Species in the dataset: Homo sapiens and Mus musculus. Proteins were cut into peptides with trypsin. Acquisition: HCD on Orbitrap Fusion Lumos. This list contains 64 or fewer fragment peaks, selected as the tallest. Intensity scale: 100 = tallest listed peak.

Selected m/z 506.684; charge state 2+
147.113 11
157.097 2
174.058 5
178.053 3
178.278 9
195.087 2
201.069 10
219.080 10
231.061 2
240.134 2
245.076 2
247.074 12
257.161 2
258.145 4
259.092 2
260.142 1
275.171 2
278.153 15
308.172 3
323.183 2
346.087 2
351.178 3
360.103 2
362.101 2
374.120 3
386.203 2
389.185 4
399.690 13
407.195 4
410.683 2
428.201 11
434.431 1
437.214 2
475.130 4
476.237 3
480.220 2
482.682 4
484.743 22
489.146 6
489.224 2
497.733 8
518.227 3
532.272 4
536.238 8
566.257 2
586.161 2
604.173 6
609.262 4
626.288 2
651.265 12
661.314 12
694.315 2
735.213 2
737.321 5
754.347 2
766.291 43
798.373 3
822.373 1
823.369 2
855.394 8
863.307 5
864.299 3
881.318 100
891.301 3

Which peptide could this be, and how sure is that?
MDDDEEMK (confidence 99%)

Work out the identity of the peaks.
147.113 y(1), 278.153 y(2), 407.195 y(3), 536.238 y(4), 651.265 y(5), 766.291 y(6), 881.318 y(7), 247.074 b(2), 362.101 b(3), 735.213 b(6), 260.142 y(2)-H2O, 389.185 y(3)-H2O, 518.227 y(4)-H2O, 863.307 y(7)-H2O, 864.299 y(7)-NH3, 219.080 a(2), 231.061 internal DD, 245.076 internal DE, 259.092 internal EE, 346.087 internal DDD, 360.103 internal DDE, 374.120 internal DEE, 475.130 internal DDDE, 489.146 internal DDEE

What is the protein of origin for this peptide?
Ubiquitin carboxyl-terminal hydrolase 9X (USP9X, Q93008, Homo sapiens), residues 1910 to 1917 (not unique: other genes encoding it, 3).

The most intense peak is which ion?
For m/z 881.318, the assignment is y(7): the last 7 residues (DDDEEMK), charge 1+.